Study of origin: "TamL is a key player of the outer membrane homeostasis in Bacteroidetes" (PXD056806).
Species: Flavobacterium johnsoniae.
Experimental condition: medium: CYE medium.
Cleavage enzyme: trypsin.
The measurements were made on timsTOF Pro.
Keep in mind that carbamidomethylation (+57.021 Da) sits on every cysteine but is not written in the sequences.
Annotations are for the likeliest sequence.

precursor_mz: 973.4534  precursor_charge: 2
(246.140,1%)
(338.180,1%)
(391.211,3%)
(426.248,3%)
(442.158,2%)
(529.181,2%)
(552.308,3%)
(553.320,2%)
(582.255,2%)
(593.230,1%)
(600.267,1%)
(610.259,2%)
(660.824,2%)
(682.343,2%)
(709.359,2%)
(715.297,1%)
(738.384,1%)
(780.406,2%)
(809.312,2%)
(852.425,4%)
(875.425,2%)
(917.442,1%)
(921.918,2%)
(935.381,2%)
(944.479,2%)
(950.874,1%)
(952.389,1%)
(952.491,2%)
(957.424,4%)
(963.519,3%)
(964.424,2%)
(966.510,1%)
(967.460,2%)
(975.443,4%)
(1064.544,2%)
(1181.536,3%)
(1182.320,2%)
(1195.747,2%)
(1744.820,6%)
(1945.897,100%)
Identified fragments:
y2 338.180
y4 552.308
b5-H2O 610.259
y12++ 709.359
b6 715.297
y6 738.384
y7 852.425
prec 1945.897
Ranked matches:
* DSYYVSEHLNADLTYR 90%
Modifications: none | Elemental formula: C86H124N22O30 | Theoretical neutral mass: 1944.8854 Da | Precursor mass error: +3.5 ppm | Explained intensity: 63% | Cleavages seen: 6 of 15 | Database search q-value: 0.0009 | From protein: Kdo domain containing protein (SAMN05444388_105263, A0A1M5P7I4) | Residues: 106-121 | Species: Flavobacterium johnsoniae | Observed mass: 1944.892 Da | Residues the ladder does not order: D1-Y4, V5-S6, E7-L9, A11-D12, L13-T14, Y15-R16